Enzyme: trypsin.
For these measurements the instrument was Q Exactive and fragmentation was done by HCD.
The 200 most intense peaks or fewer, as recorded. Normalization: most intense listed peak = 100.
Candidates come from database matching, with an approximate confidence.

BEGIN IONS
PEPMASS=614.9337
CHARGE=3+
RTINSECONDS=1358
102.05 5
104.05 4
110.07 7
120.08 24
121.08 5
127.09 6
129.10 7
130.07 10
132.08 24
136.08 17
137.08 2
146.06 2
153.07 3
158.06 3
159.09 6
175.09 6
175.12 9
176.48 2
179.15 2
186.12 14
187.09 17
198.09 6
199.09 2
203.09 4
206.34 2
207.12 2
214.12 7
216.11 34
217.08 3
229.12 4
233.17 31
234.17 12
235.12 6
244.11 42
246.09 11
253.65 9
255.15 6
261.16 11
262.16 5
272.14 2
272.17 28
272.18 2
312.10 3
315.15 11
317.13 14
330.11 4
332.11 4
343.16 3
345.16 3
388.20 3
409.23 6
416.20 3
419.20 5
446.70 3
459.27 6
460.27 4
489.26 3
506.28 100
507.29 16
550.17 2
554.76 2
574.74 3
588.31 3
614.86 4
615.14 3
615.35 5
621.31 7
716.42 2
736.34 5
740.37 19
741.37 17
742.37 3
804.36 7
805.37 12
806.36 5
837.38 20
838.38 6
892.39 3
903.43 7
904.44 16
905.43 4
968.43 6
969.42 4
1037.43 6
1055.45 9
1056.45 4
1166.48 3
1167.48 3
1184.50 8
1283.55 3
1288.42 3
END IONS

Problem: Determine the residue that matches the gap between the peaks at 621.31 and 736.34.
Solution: The peaks are 115.03 apart, matching aspartate (D) with residue mass 115.03.

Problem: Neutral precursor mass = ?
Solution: Mass (neutral) 1841.779 Da, computed as (m/z − 1.00728) × 3.

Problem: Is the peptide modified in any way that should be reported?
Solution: Affirmative: dioxidation on W8.

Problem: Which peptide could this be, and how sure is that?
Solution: GWAMNVEW(diox)TDDPHPR
Probability correct: 90%
Other contenders: nothing close

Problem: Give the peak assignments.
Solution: 506.28 is y4+; 244.11 is b2+; 216.11 is a2+; 272.17 is y2+; 837.38 is y7+; 507.29 is y4+ 13C; 317.13 is int AMN; 186.12 is int NV-CO; 246.09 is int MN; 315.15 is b3+; 175.12 is y1+; 253.65 is y4++; 1055.45 is y8+; 1184.50 is y9+; 214.12 is int NV; 110.07 is immonium H; 621.31 is y5+; 235.12 is int PH; 175.09 is int AM-CO; 838.38 is y7+ 13C; 409.23 is y3+; 159.09 is immonium W; 255.15 is y2-NH3+; 736.34 is y6+; 419.20 is y7++; 102.05 is immonium E; 203.09 is int AM; 332.11 is int TDD; 1056.45 is y8+ 13C; 104.05 is immonium M; 229.12 is int VE; 345.16 is int MNV; 416.20 is int AMNV; 1167.48 is y9-NH3+; 1166.48 is y9-H2O+; 343.16 is int NVE; 217.08 is int TD; 489.26 is y4-NH3+; 207.12 is int PH-CO; 550.17 is int W(diox)TDD